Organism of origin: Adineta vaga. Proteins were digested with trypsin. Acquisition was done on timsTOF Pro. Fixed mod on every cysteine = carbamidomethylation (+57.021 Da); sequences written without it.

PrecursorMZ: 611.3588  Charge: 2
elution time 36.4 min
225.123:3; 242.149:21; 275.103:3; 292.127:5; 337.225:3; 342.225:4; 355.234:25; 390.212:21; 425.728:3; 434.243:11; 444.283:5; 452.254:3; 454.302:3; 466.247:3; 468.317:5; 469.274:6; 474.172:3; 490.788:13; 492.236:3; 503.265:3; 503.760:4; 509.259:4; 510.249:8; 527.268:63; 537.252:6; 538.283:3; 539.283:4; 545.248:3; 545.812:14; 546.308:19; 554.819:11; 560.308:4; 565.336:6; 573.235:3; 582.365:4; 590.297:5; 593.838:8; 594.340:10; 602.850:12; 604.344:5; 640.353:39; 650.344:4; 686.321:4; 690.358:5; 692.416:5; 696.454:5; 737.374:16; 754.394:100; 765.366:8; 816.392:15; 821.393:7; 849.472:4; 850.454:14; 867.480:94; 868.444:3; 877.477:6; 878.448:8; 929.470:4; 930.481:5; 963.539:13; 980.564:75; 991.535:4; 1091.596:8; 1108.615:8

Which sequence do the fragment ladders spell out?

The precursor sits at m/z 611.3588 with charge 2+, so the neutral mass is 1220.703 Da.

With water plus a proton (19.018) as the starting point, the y ladder from the C-terminus reads:
y? 390.212: +371.194 = a gap that this step does not resolve
y? 527.268: +137.056 = H
y? 640.353: +113.085 = L/I
y? 754.394: +114.041 = N
y? 867.480: +113.086 = L/I
y? 980.564: +113.084 = L/I
y? 1108.615: +128.051 = Q
Whole peptide (MH+) minus the last y ion: 113.10 = L/I

b series read N-terminus first; origin at a proton (1.007):
b2 242.149: +241.142 = a gap consistent with L/I + Q
b3 355.234: +113.085 = L/I
b4 468.317: +113.083 = L/I
b5 582.365: +114.048 = N

What the steps support is LQLLNLH<371.194>; they leave the rest open. Leu and Ile weigh the same, so both are written L.

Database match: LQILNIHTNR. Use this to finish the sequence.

The gap of 371.194 is TNR, calculated 371.192.
The whole peptide comes to 1220.699 Da, against 1220.703 measured.

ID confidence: very high, 99%
Fragment annotation: 390.212 (y3), 527.268 (y4), 640.353 (y5), 754.394 (y6), 867.480 (y7), 434.243 (y7^2), 980.564 (y8), 490.788 (y8^2), 1108.615 (y9), 554.819 (y9^2), 242.149 (b2), 355.234 (b3), 468.317 (b4), 582.365 (b5), 509.259 (y4-H2O), 510.249 (y4-NH3), 737.374 (y6-NH3), 849.472 (y7-H2O), 850.454 (y7-NH3), 425.728 (y7-NH3^2), 963.539 (y8-NH3), 1091.596 (y9-NH3), 545.812 (y9-H2O^2), 546.308 (y9-NH3^2), 225.123 (b2-NH3), 337.225 (b3-H2O), 565.336 (b5-NH3), 602.850 (precursor-NH3^2), 454.302 (int. ILNI), 469.274 (int. QILN)